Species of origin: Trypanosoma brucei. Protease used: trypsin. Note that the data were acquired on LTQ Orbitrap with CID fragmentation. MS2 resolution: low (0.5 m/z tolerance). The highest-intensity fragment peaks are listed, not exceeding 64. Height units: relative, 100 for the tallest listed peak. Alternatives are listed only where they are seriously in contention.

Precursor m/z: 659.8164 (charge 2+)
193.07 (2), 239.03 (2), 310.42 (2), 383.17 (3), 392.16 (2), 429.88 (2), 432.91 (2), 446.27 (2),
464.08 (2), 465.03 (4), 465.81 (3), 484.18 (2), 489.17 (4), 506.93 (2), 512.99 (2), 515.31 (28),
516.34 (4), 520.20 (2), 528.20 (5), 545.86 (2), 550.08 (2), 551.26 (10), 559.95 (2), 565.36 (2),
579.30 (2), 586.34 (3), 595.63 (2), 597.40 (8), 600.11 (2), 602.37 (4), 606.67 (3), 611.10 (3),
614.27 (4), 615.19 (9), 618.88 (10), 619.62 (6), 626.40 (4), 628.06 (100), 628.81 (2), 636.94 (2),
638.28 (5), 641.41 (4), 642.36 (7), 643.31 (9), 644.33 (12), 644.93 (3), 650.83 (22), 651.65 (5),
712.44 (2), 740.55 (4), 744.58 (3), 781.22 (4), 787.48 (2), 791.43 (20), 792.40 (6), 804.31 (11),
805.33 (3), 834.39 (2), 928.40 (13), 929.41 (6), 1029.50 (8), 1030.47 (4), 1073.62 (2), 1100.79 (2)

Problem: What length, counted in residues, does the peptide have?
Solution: Peptide length = 12 residues.

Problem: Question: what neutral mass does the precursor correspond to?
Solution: Take the m/z, subtract 1.00728, multiply what remains by 2, and you get 1317.618 Da.

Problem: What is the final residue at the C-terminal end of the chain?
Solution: Residue: arginine (R).

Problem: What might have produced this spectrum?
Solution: M(ox)AATHFEPTAAR
Conf.: very high, 99%

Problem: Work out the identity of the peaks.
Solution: 515.31 -> y5, 650.83 -> precursor-H2O^2, 791.43 -> y7, 928.40 -> y8, 644.33 -> y6, 804.31 -> b7, 551.26 -> y10^2, 1029.50 -> y9, 929.41 -> y8 13C, 792.40 -> y7 13C, 528.20 -> b5, 1030.47 -> y9 13C, 516.34 -> y5 13C, 626.40 -> y6-H2O, 805.33 -> b7 13C, 586.34 -> y11^2

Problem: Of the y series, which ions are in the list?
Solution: y5, y6, y7, y8, y9, y10 and y11.

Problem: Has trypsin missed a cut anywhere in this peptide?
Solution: No missed sites.

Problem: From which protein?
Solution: Aminopeptidase (Tb03.48K5.390, Q582Q6), residues 128 to 139.